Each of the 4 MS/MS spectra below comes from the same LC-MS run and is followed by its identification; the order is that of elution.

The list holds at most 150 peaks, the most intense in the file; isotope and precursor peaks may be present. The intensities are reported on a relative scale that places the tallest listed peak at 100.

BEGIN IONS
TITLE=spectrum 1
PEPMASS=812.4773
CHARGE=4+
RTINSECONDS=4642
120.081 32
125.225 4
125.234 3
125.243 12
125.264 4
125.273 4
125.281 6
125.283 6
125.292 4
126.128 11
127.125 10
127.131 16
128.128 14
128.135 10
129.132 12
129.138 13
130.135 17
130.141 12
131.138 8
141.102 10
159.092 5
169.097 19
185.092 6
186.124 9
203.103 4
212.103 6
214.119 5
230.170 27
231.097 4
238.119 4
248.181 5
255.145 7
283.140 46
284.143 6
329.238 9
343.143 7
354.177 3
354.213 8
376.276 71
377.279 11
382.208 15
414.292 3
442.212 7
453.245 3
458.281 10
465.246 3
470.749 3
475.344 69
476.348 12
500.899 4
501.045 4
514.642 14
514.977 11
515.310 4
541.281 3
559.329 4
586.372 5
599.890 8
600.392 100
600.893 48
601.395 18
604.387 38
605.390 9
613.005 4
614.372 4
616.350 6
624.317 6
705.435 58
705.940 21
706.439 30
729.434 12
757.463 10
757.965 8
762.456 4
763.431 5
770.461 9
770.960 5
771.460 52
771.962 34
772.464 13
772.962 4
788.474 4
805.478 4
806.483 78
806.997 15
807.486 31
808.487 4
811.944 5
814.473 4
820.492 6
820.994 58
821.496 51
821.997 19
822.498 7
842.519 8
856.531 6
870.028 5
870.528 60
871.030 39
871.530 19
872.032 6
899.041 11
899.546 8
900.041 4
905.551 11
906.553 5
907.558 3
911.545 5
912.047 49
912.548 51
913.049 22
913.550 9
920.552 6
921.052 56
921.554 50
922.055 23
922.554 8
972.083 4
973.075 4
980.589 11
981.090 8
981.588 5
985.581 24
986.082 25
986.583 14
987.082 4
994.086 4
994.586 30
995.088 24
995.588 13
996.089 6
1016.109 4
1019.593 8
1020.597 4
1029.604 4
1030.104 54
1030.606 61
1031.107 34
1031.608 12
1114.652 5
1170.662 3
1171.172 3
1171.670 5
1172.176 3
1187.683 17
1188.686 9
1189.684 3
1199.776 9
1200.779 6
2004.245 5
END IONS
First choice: (tmt)-VETGILK(tmt)PNMVVTFAPANVTTEVK(tmt) as its M+1 isotope, confident, 99%
Intensity explained: 85%
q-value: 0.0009
Peak labels: 120.081 (imm. F), 126.128 (reporter ion), 127.125 (reporter ion), 127.131 (reporter ion), 128.128 (reporter ion), 128.135 (reporter ion), 129.132 (reporter ion), 129.138 (reporter ion), 130.135 (reporter ion), 130.141 (reporter ion), 131.138 (reporter ion), 141.102 (int(AP-CO)), 169.097 (int(AP)), 185.092 (int(TT-H2O)), 186.124 (int(NV-CO)), 203.103 (int(TT)), 212.103 (int(PN)), 214.119 (int(NV)), 230.170 (intact tag), 231.097 (int(ET)), 283.140 (int(PAN)), 284.143 (int(PAN) 13C), 329.238 (b(1)), 343.143 (int(PNM)), 354.177 (int(APAN)), 376.276 (y(1)), 377.279 (y(1) 13C), 382.208 (int(PANV)), 442.212 (int(PNMV)), 458.281 (b(2)), 475.344 (y(2)), 476.348 (y(2) 13C), 541.281 (int(PNMVV)), 559.329 (b(3)), 586.372 (y(3)-H2O), 600.392 (b(7)^2+), 600.893 (b(7)^2+ 13C), 601.395 (b(7)^2+ 13C2), 604.387 (y(3)), 605.390 (y(3) 13C), 616.350 (b(4)), 705.435 (y(4)), 706.439 (y(4) 13C), 729.434 (b(5)), 762.456 (b(10)-H2O^2+), 771.460 (b(10)^2+), 771.962 (b(10)^2+ 13C), 772.464 (b(10)^2+ 13C2), 772.962 (b(10)^2+ 13C3), 788.474 (y(5)-H2O), 806.483 (y(5)), 807.486 (y(5) 13C), 808.487 (y(5) 13C2), 820.994 (b(11)^2+), 821.496 (b(11)^2+ 13C), 821.997 (b(11)^2+ 13C2), 822.498 (b(11)^2+ 13C3), 842.519 (b(6)), 870.528 (b(12)^2+), 871.030 (b(12)^2+ 13C), 871.530 (b(12)^2+ 13C2), 872.032 (b(12)^2+ 13C3), 905.551 (y(6)), 906.553 (y(6) 13C), 907.558 (y(6) 13C2), 912.047 (b(13)-H2O^2+), 912.548 (b(13)-H2O^2+ 13C), 913.049 (b(13)-H2O^2+ 13C2), 913.550 (b(13)-H2O^2+ 13C3), 921.052 (b(13)^2+), 921.554 (b(13)^2+ 13C), 922.055 (b(13)^2+ 13C2), 922.554 (b(13)^2+ 13C3), 985.581 (b(14)-H2O^2+), 986.082 (b(14)-H2O^2+ 13C), 986.583 (b(14)-H2O^2+ 13C2), 987.082 (b(14)-H2O^2+ 13C3), 994.586 (b(14)^2+), 995.088 (b(14)^2+ 13C), 995.588 (b(14)^2+ 13C2), 996.089 (b(14)^2+ 13C3), 1019.593 (y(7)), 1020.597 (y(7) 13C), 1030.104 (b(15)^2+), 1030.606 (b(15)^2+ 13C), 1031.107 (b(15)^2+ 13C2), 1031.608 (b(15)^2+ 13C3), 1170.662 (y(9)-NH3), 1171.670 (y(9)-NH3 13C), 1187.683 (y(9)), 1188.686 (y(9) 13C), 1189.684 (y(9) 13C2), 1199.776 (b(7)), 1200.779 (b(7) 13C)

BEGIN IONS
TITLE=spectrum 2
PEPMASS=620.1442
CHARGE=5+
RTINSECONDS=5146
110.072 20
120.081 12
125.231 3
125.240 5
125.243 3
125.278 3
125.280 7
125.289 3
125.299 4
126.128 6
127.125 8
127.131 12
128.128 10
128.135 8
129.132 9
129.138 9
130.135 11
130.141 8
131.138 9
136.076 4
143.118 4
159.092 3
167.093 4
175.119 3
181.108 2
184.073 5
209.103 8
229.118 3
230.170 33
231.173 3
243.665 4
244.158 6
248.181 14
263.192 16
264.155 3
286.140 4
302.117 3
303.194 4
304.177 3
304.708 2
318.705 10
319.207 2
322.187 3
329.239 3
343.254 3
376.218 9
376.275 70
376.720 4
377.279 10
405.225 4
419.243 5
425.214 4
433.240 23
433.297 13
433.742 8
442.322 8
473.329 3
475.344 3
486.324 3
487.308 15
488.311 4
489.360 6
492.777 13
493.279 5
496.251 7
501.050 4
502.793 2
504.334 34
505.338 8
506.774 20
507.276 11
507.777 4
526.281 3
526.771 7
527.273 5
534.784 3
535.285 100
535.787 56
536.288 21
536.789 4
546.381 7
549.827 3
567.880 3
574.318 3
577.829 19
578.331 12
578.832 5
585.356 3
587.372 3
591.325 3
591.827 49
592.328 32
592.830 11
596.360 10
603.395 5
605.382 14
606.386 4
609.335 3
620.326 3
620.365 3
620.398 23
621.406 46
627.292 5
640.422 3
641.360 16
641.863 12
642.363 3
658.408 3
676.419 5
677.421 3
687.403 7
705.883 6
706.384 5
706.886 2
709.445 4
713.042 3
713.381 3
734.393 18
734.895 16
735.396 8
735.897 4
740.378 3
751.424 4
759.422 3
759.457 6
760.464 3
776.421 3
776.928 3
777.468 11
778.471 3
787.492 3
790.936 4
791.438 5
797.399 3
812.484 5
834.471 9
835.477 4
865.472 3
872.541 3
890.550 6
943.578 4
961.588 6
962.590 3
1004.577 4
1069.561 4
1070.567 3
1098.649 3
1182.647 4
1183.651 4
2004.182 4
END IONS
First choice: (tmt)-VIH(cam)DNFGIVEGLMSTVHAITATQK(tmt), fairly confident, 90%
Error: +0.1 ppm
Intensity explained: 71%
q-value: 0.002
Peak labels: 110.072 (imm. H), 120.081 (imm. F), 126.128 (reporter ion), 127.125 (reporter ion), 127.131 (reporter ion), 128.128 (reporter ion), 128.135 (reporter ion), 129.132 (reporter ion), 129.138 (reporter ion), 130.135 (reporter ion), 130.141 (reporter ion), 131.138 (reporter ion), 181.108 (int(HA-CO)), 209.103 (int(HA)), 229.118 (int(VE)), 230.170 (intact tag), 231.173 (intact tag 13C), 244.158 (y(2)-NH3^2+), 286.140 (int(VEG)), 303.194 (y(3)^2+), 318.705 (b(3)^2+), 319.207 (b(3)^2+ 13C), 322.187 (int(HAI)), 329.239 (b(1)), 376.218 (b(4)^2+), 376.275 (y(1)), 376.720 (b(4)^2+ 13C), 377.279 (y(1) 13C), 425.214 (int(STVH)), 433.240 (b(5)^2+), 433.742 (b(5)^2+ 13C), 442.322 (b(2)), 486.324 (y(2)-H2O), 487.308 (y(2)-NH3), 488.311 (y(2)-NH3 13C), 504.334 (y(2)), 505.338 (y(2) 13C), 506.774 (b(6)^2+), 507.276 (b(6)^2+ 13C), 507.777 (b(6)^2+ 13C2), 526.281 (b(7)-H2O^2+), 526.771 (b(7)-NH3^2+), 527.273 (b(7)-NH3^2+ 13C), 535.285 (b(7)^2+), 535.787 (b(7)^2+ 13C), 536.288 (b(7)^2+ 13C2), 536.789 (b(7)^2+ 13C3), 549.827 (y(8)^2+), 587.372 (y(3)-H2O), 591.827 (b(8)^2+), 592.328 (b(8)^2+ 13C), 592.830 (b(8)^2+ 13C2), 605.382 (y(3)), 606.386 (y(3) 13C), 641.360 (b(9)^2+), 641.863 (b(9)^2+ 13C), 642.363 (b(9)^2+ 13C2), 658.408 (y(4)-H2O), 676.419 (y(4)), 677.421 (y(4) 13C), 705.883 (b(10)^2+), 706.384 (b(10)^2+ 13C), 706.886 (b(10)^2+ 13C2), 734.393 (b(11)^2+), 734.895 (b(11)^2+ 13C), 735.396 (b(11)^2+ 13C2), 735.897 (b(11)^2+ 13C3), 751.424 (b(4)), 759.457 (y(5)-H2O), 760.464 (y(5)-H2O 13C), 777.468 (y(5)), 778.471 (y(5) 13C), 790.936 (b(12)^2+), 791.438 (b(12)^2+ 13C), 865.472 (b(5)), 872.541 (y(6)-H2O), 890.550 (y(6)), 943.578 (y(7)-H2O), 961.588 (y(7)), 962.590 (y(7) 13C), 1069.561 (b(7)), 1070.567 (b(7) 13C), 1098.649 (y(8)), 1182.647 (b(8)), 1183.651 (b(8) 13C)

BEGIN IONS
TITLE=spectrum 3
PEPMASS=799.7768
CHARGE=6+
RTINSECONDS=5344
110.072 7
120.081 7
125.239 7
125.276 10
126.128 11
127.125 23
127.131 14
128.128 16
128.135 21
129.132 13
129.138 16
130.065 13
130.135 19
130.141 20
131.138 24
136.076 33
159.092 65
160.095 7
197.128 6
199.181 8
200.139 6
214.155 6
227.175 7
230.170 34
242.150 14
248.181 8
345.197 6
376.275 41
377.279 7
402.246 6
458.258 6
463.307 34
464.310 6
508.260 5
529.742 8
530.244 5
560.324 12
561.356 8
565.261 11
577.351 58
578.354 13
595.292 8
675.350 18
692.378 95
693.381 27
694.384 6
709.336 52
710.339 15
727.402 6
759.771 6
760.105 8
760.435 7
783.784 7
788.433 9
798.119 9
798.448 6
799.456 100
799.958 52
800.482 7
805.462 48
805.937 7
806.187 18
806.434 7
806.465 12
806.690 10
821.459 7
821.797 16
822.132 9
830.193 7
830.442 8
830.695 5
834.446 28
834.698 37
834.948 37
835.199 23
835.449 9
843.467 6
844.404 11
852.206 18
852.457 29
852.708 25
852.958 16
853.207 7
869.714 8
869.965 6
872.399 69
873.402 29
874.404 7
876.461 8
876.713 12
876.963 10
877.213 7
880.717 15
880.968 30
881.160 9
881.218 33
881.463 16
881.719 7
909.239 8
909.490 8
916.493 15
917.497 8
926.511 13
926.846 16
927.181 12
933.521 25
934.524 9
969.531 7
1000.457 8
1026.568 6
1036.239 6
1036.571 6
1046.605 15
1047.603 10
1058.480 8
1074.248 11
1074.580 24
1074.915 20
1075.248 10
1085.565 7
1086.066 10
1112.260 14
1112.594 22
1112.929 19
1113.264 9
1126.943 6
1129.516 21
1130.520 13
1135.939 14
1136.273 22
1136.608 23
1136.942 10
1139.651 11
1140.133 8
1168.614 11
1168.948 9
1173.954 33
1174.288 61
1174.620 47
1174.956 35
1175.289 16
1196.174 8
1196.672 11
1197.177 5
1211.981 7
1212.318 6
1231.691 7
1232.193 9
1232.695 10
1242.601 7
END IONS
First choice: (tmt)-DYSNYWAIINDLK(tmt)DK(tmt)IHGATVDNANILLQIDNSK(tmt) as its M+2 isotope, fairly confident, 90%
Intensity explained: 61%
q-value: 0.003
Peak labels: 110.072 (imm. H), 126.128 (reporter ion), 127.125 (reporter ion), 127.131 (reporter ion), 128.128 (reporter ion), 128.135 (reporter ion), 129.132 (reporter ion), 129.138 (reporter ion), 130.135 (reporter ion), 130.141 (reporter ion), 131.138 (reporter ion), 136.076 (imm. Y), 159.092 (imm. W), 160.095 (imm. W 13C), 199.181 (int(II-CO)), 214.155 (int(LQ-CO)), 227.175 (int(II)), 230.170 (intact tag), 242.150 (int(LQ)), 345.197 (b(1)), 376.275 (y(1)), 377.279 (y(1) 13C), 458.258 (y(6)-H2O^2+), 463.307 (y(2)), 464.310 (y(2) 13C), 508.260 (b(2)), 560.324 (y(3)-NH3), 577.351 (y(3)), 578.354 (y(3) 13C), 595.292 (b(3)), 675.350 (y(4)-NH3), 692.378 (y(4)), 693.381 (y(4) 13C), 694.384 (y(4) 13C2), 709.336 (b(4)), 710.339 (b(4) 13C), 788.433 (y(5)-NH3), 805.462 (y(5)), 844.404 (a(5)), 872.399 (b(5)), 873.402 (b(5) 13C), 874.404 (b(5) 13C2), 916.493 (y(6)-NH3), 917.497 (y(6)-NH3 13C), 926.511 (b(17)^3+), 926.846 (b(17)^3+ 13C), 927.181 (b(17)^3+ 13C2), 933.521 (y(6)), 934.524 (y(6) 13C), 1046.605 (y(7)), 1047.603 (y(7) 13C), 1058.480 (b(6)), 1074.248 (b(22)^3+), 1074.580 (b(22)^3+ 13C), 1074.915 (b(22)^3+ 13C2), 1075.248 (b(22)^3+ 13C3), 1085.565 (b(14)^2+), 1086.066 (b(14)^2+ 13C), 1112.260 (b(23)^3+), 1112.594 (b(23)^3+ 13C), 1112.929 (b(23)^3+ 13C2), 1113.264 (b(23)^3+ 13C3), 1129.516 (b(7)), 1130.520 (b(7) 13C), 1135.939 (b(24)^3+), 1136.273 (b(24)^3+ 13C), 1136.608 (b(24)^3+ 13C2), 1136.942 (b(24)^3+ 13C3), 1173.954 (b(25)^3+), 1174.288 (b(25)^3+ 13C), 1174.620 (b(25)^3+ 13C2), 1174.956 (b(25)^3+ 13C3), 1242.601 (b(8))

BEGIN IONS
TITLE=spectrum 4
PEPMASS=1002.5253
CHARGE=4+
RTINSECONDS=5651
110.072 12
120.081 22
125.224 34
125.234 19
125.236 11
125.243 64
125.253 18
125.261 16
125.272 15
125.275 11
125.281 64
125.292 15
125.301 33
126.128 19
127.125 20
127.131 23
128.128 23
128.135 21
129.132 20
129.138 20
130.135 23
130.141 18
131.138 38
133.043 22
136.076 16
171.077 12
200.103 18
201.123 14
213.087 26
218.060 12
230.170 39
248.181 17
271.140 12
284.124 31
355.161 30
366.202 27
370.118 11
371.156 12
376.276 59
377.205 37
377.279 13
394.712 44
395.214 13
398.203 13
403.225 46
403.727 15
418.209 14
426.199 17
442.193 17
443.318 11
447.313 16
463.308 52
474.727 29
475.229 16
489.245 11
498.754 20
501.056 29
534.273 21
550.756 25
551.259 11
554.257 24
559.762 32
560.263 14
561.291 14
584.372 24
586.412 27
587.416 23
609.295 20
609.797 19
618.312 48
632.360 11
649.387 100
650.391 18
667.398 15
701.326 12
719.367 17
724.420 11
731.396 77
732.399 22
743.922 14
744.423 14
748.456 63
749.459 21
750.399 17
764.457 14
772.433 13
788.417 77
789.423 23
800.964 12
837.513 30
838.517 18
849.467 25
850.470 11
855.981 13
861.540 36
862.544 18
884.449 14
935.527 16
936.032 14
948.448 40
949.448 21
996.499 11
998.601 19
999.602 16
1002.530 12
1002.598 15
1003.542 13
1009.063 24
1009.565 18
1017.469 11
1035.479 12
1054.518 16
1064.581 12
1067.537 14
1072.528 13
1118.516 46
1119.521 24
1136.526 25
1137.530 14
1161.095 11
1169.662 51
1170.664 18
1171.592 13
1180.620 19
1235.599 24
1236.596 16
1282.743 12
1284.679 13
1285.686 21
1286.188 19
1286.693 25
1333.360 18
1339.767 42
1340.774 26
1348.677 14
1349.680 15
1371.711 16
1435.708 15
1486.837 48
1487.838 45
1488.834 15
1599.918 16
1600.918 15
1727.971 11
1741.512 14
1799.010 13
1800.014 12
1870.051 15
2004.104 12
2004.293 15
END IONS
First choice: (tmt)-M(ox)PSGLGC(cam)STVLSPDAAAQFAAQIFGLGNHLVWSK(tmt) as its M+2 isotope, confident, 98%
Intensity explained: 64%
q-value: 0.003
Peak labels: 110.072 (imm. H), 120.081 (imm. F), 126.128 (reporter ion), 127.125 (reporter ion), 127.131 (reporter ion), 128.128 (reporter ion), 128.135 (reporter ion), 129.132 (reporter ion), 129.138 (reporter ion), 130.135 (reporter ion), 130.141 (reporter ion), 131.138 (reporter ion), 133.043 (imm. C(cam)), 200.103 (int(AQ)), 201.123 (int(TV)), 213.087 (int(PD)), 218.060 (int(GC(cam))), 230.170 (intact tag), 271.140 (int(AAQ)), 284.124 (int(PDA)), 355.161 (int(PDAA)), 371.156 (int(SPDA)), 376.276 (y(1)), 377.205 (b(1)), 377.279 (y(1) 13C), 418.209 (int(AAQF)), 426.199 (int(PDAAA)), 463.308 (y(2)), 554.257 (int(PDAAAQ)), 561.291 (b(3)), 618.312 (b(4)), 632.360 (y(3)-NH3), 649.387 (y(3)), 650.391 (y(3) 13C), 667.398 (b(5)-CH4SO), 724.420 (b(6)-CH4SO), 731.396 (b(5)), 732.399 (b(5) 13C), 743.922 (y(11)^2+), 744.423 (y(11)^2+ 13C), 748.456 (y(4)), 749.459 (y(4) 13C), 788.417 (b(6)), 789.423 (b(6) 13C), 855.981 (y(13)-NH3^2+), 861.540 (y(5)), 862.544 (y(5) 13C), 884.449 (b(7)-CH4SO), 935.527 (y(15)^2+), 936.032 (y(15)^2+ 13C), 948.448 (b(7)), 949.448 (b(7) 13C), 998.601 (y(6)), 999.602 (y(6) 13C), 1009.063 (y(16)^2+), 1009.565 (y(16)^2+ 13C), 1017.469 (b(8)-H2O), 1035.479 (b(8)), 1064.581 (y(17)-NH3^2+), 1072.528 (b(9)-CH4SO), 1118.516 (b(9)-H2O), 1119.521 (b(9)-H2O 13C), 1136.526 (b(9)), 1137.530 (b(9) 13C), 1169.662 (y(8)), 1170.664 (y(8) 13C), 1171.592 (b(10)-CH4SO), 1235.599 (b(10)), 1236.596 (b(10) 13C), 1282.743 (y(9)), 1284.679 (b(11)-CH4SO), 1285.686 (y(22)^2+), 1286.188 (y(22)^2+ 13C), 1286.693 (y(22)^2+ 13C2), 1339.767 (y(10)), 1340.774 (y(10) 13C), 1348.677 (b(11)), 1349.680 (b(11) 13C), 1371.711 (b(12)-CH4SO), 1435.708 (b(12)), 1486.837 (y(11)), 1487.838 (y(11) 13C), 1488.834 (y(11) 13C2), 1599.918 (y(12)), 1600.918 (y(12) 13C), 1727.971 (y(13)), 1799.010 (y(14)), 1800.014 (y(14) 13C), 1870.051 (y(15))

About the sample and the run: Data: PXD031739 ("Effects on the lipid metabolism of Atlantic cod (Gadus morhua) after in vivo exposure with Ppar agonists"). The specimen is from Gadus morhua. Juvenile male Atlantic cod were injected with the Ppar agonists WY-14,643 or GW501516 at low and high dose, or with solvent control. Liver proteomics with TMT 10-plex labelling was used to study effects on lipid metabolism. Liver lysed in urea, trypsin digested, TMT 10-plex labelled, high-pH reversed-phase fractionated into 8 fractions, 2-hour nano-LC gradient, Q Exactive HF. Recorded for this sample: material: liver. Enzymatic digestion was performed using trypsin. Dissociation method: HCD.